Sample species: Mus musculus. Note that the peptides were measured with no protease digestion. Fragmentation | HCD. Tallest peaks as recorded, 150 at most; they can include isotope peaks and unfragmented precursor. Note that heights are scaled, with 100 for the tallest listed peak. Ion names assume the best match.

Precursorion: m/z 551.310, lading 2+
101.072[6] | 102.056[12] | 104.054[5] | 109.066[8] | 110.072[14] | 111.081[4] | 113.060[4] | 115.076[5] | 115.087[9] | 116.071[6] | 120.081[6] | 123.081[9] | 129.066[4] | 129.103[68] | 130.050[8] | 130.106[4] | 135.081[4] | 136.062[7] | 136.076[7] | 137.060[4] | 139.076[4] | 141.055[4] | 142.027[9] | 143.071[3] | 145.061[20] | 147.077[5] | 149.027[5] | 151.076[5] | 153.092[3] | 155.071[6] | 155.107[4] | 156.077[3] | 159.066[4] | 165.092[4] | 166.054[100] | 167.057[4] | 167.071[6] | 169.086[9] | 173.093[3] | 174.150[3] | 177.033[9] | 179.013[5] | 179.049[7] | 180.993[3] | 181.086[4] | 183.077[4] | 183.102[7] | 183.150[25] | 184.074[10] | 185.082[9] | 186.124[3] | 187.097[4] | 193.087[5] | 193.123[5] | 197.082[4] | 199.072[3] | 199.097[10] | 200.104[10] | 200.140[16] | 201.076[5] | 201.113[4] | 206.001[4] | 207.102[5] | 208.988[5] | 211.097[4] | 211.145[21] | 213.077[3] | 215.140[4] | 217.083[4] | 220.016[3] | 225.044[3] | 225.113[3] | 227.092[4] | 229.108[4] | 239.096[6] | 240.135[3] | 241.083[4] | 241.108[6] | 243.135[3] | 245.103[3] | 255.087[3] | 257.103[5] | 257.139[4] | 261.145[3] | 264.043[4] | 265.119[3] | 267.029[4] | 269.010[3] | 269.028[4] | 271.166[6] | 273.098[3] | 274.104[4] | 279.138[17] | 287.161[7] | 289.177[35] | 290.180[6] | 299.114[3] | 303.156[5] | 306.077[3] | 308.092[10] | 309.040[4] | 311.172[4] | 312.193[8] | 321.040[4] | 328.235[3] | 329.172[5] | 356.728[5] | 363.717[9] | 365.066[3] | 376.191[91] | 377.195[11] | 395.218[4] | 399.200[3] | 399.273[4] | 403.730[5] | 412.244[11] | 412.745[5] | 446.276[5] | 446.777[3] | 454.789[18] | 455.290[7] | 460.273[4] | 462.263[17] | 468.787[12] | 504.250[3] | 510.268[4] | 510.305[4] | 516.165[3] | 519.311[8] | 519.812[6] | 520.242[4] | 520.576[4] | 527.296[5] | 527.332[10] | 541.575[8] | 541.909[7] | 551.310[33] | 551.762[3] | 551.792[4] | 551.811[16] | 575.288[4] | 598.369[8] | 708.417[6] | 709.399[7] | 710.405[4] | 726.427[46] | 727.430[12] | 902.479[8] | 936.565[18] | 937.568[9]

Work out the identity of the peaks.
166.054 = y1+, 279.138 = y2+, 376.191 = y3+, 504.250 = y4+, 575.288 = y5+, 902.479 = y8+, 200.140 = b2+, 328.235 = b3+, 399.273 = b4+, 527.332 = b5+, 598.369 = b6+, 726.427 = b7+, 363.717 = b7++, 412.244 = b8++, 936.565 = b9+, 468.787 = b9++, 102.056 = y1-CH4SO+, 215.140 = y2-CH4SO+, 312.193 = y3-CH4SO+, 510.305 = b5-NH3+, 708.417 = b7-H2O+, 709.399 = b7-NH3+, 403.730 = b8-NH3++, 460.273 = b9-NH3++, 519.311 = p-CH4SO++, 551.310 = p++, 399.200 = internal AQAQ, 101.072 = imm Q, 104.054 = imm M, 167.057 = y1+ M+1, 377.195 = y3+ M+1, 412.745 = b8++ M+1, 519.812 = p-CH4SO++ M+1, 551.811 = p++ M+1, 710.405 = b7-NH3+ M+1, 727.430 = b7+ M+1, 937.568 = b9+ M+1

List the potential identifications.
AKKAQAQPIM(+15.99) (confidence 99%)

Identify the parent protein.
ATP synthase peripheral stalk subunit b, mitochondrial (Atp5pb, Q9CQQ7), residues 247 to 256.